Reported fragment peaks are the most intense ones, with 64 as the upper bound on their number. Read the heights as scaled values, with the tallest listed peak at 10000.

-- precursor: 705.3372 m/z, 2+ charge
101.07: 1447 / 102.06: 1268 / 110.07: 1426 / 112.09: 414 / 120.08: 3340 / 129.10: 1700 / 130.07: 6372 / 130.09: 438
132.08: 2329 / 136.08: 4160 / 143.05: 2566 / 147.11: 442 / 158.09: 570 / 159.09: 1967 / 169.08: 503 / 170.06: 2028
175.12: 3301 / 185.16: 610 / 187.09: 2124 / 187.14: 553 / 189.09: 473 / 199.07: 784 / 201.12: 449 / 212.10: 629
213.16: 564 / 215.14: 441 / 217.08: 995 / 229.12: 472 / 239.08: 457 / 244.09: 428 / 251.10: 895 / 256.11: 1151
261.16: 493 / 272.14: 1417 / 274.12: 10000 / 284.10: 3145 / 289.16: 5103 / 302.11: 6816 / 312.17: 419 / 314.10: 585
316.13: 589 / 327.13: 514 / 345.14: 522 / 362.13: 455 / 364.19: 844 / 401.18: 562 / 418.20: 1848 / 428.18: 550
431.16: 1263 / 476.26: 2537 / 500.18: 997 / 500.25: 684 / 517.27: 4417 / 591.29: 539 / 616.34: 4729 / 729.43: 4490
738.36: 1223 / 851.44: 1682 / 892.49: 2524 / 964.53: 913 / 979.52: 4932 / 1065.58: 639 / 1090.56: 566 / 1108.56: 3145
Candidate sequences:
#1 DWESYLVVENR (near certain, 99%)
Chemical formula: C63H92N16O21
Monoisotopic mass: 1408.6623 Da
Mass error: -1.7 ppm
Matched intensity: 65%
Backbone bonds with an ion: 9 of 10
Protein: Lipoprotein LPP20-like domain-containing protein (NITMOv2_3175, A0A0K2GFE9)
Protein positions: 83-93
Taxon: Nitrospira moscoviensis
Precursor neutral mass: 1408.660 Da
Fragment annotation:
ion	m/z
imm(E)	102.06
imm(R-NH3)	112.09
imm(Y)	136.08
y1-NH3+	158.09
imm(W)	159.09
y1+	175.12
LV-CO internal	185.16
ES-CO internal	189.09
ES-H2O internal	199.07
LV internal	213.16
ES internal	217.08
EN internal	244.09
SY internal	251.10
y2-NH3+	272.14
a2+	274.12
b2-H2O+	284.10
y2+	289.16
b2+	302.11
WE internal	316.13
SYL internal	364.19
y3-NH3+	401.18
y3+	418.20
b3+	431.16
b4-H2O+	500.18
y4-NH3+	500.25
y4+	517.27
y5+	616.34
y6+	729.43
y7+	892.49
y8+	979.52
y9-H2O+	1090.56
y9+	1108.56

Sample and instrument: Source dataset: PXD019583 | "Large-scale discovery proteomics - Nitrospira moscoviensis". Taxon: Nitrospira moscoviensis. Conditions of this sample: strain: M-1; genome: NZ_CP011801.1; material: cells; medium: NOB mineral salts medium with nitrite; setting: membrane bioreactor, steady state; extract: membrane protein fraction (DDM solubilised). Proteins were cut into peptides with trypsin. Run on Q Exactive.